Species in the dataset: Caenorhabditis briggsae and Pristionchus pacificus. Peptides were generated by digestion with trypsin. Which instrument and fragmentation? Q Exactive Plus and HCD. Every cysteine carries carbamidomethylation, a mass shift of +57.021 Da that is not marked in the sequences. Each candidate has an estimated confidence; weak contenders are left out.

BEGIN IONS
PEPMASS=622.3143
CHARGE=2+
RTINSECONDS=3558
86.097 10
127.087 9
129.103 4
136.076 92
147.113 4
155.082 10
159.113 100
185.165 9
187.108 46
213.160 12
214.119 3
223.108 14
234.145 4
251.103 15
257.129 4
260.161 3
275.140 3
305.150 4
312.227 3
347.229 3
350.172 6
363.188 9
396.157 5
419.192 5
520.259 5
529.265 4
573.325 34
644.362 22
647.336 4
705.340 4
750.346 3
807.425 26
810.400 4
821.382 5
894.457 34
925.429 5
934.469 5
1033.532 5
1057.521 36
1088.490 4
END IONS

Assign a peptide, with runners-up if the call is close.
SVYSYAPISEK
Confidence: 99%

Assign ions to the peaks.
147.113 (y1) | 363.188 (y3) | 573.325 (y5) | 644.362 (y6) | 807.425 (y7) | 894.457 (y8) | 1057.521 (y9) | 529.265 (y9++) | 187.108 (b2) | 350.172 (b3) | 129.103 (y1-H2O) | 520.259 (y9-H2O++) | 419.192 (b4-H2O) | 750.346 (b7-H2O) | 159.113 (a2) | 223.108 (int. YS-CO) | 251.103 (int. YS) | 86.097 (Imm-L/I) | 136.076 (Imm-Y)

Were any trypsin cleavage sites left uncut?
No missed cleavages.

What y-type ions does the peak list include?
y1, y3, y5, y6, y7, y8 and y9.